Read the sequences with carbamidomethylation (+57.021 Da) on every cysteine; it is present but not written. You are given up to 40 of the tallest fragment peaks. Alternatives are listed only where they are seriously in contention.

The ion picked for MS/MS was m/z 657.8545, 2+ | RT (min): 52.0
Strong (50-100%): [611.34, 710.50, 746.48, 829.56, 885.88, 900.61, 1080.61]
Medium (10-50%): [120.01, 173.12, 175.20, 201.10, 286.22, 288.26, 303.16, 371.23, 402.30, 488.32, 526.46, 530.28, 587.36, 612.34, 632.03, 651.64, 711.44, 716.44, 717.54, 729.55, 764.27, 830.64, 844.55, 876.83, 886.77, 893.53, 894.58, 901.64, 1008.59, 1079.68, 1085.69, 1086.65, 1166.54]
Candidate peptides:
- ASAGQALEVAELR (prob. 99%)
Modifications: none | Explained intensity: 34% | Backbone bonds with an ion: 8 of 12 | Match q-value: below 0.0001 | Protein: Uncharacterized protein (TGME49_272000, S8GJ76) | Precursor neutral mass: 1313.694 Da | Order taken from the database: A1-A3, G4-Q5, A10-E11
Peaks accounted for: 710.50 -> b8-H2O; 829.56 -> y7; 900.61 -> y8; 716.44 -> y6; 901.64 -> y8+i; 175.20 -> y1; 587.36 -> y5; 288.26 -> y2; 1085.69 -> y10; 830.64 -> y7+i; 717.54 -> y6+i; 488.32 -> y4

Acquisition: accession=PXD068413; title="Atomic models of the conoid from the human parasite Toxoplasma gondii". This one is from Toxoplasma gondii. Isolated conoid preparation run on 12% Bis-Tris SDS-PAGE, lanes cut into three sections and pooled, in-gel trypsin digestion; 2 h gradient on C18 CSH nanocolumn, Orbitrap Eclipse OT-IT-HCD. Protein digestion was performed with trypsin. The peptides were measured on Orbitrap Eclipse. Low-resolution MS/MS; allow 0.5 m/z on fragment masses.